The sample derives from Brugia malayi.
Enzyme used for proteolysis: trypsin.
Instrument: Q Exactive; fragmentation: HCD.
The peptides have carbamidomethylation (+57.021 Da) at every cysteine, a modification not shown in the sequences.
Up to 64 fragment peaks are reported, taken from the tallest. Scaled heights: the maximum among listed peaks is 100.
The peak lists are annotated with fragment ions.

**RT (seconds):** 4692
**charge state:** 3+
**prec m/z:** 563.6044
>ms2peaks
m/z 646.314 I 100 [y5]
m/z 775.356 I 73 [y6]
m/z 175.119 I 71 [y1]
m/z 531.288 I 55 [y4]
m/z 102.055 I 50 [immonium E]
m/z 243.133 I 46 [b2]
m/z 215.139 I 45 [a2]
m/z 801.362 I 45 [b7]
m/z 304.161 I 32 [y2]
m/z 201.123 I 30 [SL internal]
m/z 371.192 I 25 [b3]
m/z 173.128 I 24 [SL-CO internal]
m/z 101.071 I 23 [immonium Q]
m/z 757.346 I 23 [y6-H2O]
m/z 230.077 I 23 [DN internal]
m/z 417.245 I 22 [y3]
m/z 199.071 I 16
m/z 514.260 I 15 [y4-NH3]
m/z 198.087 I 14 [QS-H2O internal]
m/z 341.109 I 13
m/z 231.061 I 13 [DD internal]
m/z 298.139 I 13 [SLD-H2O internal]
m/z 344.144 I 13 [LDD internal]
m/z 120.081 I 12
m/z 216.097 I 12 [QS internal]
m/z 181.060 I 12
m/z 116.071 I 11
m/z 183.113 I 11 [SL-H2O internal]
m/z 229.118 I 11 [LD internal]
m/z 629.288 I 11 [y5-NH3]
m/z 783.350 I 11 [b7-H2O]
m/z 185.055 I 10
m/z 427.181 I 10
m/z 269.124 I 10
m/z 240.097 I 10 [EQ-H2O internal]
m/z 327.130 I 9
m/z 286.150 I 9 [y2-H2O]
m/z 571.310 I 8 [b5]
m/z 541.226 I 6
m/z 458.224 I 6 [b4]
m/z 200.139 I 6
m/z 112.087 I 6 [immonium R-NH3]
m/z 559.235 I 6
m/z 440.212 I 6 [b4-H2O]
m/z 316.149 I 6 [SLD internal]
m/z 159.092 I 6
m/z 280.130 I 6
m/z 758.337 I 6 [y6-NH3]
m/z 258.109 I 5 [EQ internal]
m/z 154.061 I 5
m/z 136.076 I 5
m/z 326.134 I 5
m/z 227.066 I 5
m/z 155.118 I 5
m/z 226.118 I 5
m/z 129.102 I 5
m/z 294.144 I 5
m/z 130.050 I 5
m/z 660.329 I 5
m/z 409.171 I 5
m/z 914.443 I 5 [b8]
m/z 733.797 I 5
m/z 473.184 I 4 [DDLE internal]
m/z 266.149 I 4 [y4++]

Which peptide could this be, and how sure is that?
LEQSLDDLEDNLER
Probability: 0.99